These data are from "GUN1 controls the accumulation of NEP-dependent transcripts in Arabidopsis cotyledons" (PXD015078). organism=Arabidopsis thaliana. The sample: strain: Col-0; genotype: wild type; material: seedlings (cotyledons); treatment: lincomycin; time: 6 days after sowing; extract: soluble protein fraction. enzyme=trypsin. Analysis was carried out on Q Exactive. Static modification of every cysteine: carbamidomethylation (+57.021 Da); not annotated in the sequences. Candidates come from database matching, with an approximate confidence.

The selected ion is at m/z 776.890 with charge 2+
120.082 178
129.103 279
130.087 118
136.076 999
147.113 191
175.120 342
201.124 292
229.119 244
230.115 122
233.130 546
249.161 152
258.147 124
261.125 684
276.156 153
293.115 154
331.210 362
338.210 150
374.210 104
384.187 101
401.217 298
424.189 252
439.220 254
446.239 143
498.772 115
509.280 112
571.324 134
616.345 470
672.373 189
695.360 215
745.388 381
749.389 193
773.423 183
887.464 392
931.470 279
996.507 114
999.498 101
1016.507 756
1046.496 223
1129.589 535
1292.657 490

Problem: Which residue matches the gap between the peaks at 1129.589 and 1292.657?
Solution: With a residue mass of 163.063, tyrosine (Y) matches the gap of 163.068.

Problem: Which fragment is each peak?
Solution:
136.076,Imm-Y
175.120,y(1)
233.130,a(2)
261.125,b(2)
374.210,internal-PYI
384.187,y(3)-NH3
401.217,y(3)
424.189,b(3)
571.324,y(5)
672.373,y(6)
695.360,y(12)++
773.423,y(7)
887.464,y(8)
1016.507,y(9)
1129.589,y(10)
1292.657,y(11)

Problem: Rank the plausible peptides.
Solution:
1. YPYIENTTGLPER (prob. 99%)

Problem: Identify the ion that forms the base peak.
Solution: The ion observed at m/z 136.076 is Imm-Y. It represents the immonium ion of tyrosine.